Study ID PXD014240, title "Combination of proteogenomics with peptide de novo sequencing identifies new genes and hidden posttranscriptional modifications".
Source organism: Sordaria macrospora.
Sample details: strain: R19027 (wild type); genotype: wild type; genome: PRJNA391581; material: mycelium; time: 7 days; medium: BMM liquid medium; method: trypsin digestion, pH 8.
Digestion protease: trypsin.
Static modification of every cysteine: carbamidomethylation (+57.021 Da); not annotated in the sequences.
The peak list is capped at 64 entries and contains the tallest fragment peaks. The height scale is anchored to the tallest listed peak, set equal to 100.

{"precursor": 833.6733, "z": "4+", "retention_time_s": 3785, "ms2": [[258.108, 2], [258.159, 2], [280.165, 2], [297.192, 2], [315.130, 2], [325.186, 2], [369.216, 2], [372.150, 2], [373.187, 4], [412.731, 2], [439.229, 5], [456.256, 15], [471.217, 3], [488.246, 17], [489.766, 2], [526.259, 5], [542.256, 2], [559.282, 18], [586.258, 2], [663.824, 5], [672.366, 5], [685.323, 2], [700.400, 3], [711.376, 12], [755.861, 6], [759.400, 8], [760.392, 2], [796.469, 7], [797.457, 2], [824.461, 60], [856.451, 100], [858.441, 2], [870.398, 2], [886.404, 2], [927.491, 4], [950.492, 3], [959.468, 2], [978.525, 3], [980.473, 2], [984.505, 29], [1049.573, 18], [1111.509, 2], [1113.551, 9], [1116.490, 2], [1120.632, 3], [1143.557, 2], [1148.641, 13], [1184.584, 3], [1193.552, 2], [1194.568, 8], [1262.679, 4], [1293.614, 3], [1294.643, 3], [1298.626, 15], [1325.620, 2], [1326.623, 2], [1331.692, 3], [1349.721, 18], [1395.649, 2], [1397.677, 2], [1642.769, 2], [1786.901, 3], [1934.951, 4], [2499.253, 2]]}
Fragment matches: [(488.246, "y(4)"), (559.282, "y(5)"), (672.366, "y(6)"), (759.400, "y(7)"), (856.451, "y(8)"), (927.491, "y(9)"), (984.505, "y(10)"), (1113.551, "y(11)"), (1184.584, "y(12)"), (1298.626, "y(13)"), (1397.677, "y(14)"), (1642.769, "y(16)"), (456.256, "b(4)"), (711.376, "b(7)"), (824.461, "b(8)"), (412.731, "b(8)^2"), (978.525, "b(10)"), (489.766, "b(10)^2"), (1049.573, "b(11)"), (1148.641, "b(12)"), (1262.679, "b(13)"), (1349.721, "b(14)"), (1934.951, "b(20)"), (373.187, "y(3)-H2O"), (471.217, "y(4)-NH3"), (542.256, "y(5)-NH3"), (755.861, "y(15)-H2O^2"), (439.229, "b(4)-NH3"), (1331.692, "b(14)-H2O"), (1786.901, "b(19)-NH3"), (959.468, "b(20)-NH3^2"), (1194.568, "b(25)-NH3^2"), (796.469, "a(8)"), (258.108, "internal AEG"), (315.130, "internal NAE"), (325.186, "internal GLPG"), (372.150, "internal NAEG"), (526.259, "internal PGAVNS")]
Putative IDs: {"RLADPTGLPGAVNSPTAANMVNAEGAPSIAPSER": "99%"}
Molecular formula: C140H231N43O49S
Cleavages seen: 20 of 33
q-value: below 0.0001
Protein match: Calcium permease (SMACR_04124, A0A8S8ZGD2)
Location: 56-89
Neutral mass: 3330.664 Da
Residues the ladder does not order: R1-D4, P5-G7, P9-G10, P15-A18, N19-M20, P31-R34